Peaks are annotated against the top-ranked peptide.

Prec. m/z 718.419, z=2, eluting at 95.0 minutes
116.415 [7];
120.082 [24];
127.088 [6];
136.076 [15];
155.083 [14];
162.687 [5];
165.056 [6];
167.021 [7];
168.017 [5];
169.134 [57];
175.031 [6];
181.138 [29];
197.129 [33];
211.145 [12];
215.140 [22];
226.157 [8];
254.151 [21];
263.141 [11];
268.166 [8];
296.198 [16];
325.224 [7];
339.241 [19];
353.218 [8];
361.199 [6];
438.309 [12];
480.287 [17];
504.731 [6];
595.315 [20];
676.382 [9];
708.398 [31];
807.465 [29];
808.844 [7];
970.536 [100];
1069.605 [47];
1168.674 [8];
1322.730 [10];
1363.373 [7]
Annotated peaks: int GP-CO (127.088); Imm-Y (136.076); int GP (155.083); int PV-CO (169.134); y1+ (181.138); int PV (197.129); int GPV (254.151); int VY (263.141); b3+ (268.166); int PVV (296.198); int GPVV (353.218); y4+ (480.287); y5+ (595.315); y6+ (708.398); y7+ (807.465); y8+ (970.536); y9+ (1069.605); y10+ (1168.674); y12+ (1322.730)
Peptide candidates:
1. LGPVVYVLDLADR(+6) - confident
Modified residues: a heavy SILAC label on R13
Elemental formula: C60[13C]6H108N16O19
Calculated monoisotopic mass: 1434.8178 Da
Observed mass: 1434.823 Da
Residues whose order the peaks leave open: G2-P3, L10-D12

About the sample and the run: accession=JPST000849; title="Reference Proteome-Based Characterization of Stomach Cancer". The material is from Homo sapiens. Recorded for this sample: strain: SNU-16; material: cells; health: stomach cancer; fraction: fraction 6. The proteins had been digested by trypsin. Mass spectrometer: Q Exactive. Fragmentation method: HCD.